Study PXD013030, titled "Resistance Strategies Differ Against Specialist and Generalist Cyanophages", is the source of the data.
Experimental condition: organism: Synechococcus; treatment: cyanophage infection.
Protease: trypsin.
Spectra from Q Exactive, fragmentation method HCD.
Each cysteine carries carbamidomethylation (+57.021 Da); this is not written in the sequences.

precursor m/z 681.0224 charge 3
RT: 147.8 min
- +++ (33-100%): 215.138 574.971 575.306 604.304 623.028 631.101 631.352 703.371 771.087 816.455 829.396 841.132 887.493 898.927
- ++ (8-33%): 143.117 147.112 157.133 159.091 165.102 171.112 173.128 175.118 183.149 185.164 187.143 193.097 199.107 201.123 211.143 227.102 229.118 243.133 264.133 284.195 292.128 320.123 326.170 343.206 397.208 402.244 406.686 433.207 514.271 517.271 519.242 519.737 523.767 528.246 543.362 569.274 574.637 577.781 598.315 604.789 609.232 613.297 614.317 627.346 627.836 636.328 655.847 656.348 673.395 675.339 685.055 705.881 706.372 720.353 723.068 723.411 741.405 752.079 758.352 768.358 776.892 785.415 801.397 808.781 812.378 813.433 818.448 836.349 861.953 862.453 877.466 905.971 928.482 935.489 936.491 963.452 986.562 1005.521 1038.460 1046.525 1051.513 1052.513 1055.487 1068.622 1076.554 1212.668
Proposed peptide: QFRDPNAPEVALVSDQVR
Est. probability: 0.99
Mods: none; Molecular formula: C88H141N27O29; Precursor error: +3.2 ppm; Intensity explained: 33%; Backbone bonds with an ion: 10 of 17; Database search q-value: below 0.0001; Precursor neutral mass: 2040.045 Da
Matched peaks: 175.118 [y1]; 284.195 [internal-VAL]; 326.170 [internal-PEV]; 397.208 [internal-APEV]; 402.244 [y3]; 406.686 [b7-NH3++]; 517.271 [y4]; 519.242 [b9-H2O++]; 519.737 [b9-NH3++]; 528.246 [b9++]; 577.781 [b10++]; 598.315 [y11-NH3++]; 604.304 [y5]; 604.789 [b11-NH3++]; 613.297 [b11++]; 675.339 [precursor-NH3+++]; 703.371 [y6]; 758.352 [b6]; 801.397 [a7]; 816.455 [y7]; 829.396 [b7]; 887.493 [y8]; 986.562 [y9]; 1038.460 [b9-NH3]; 1055.487 [b9]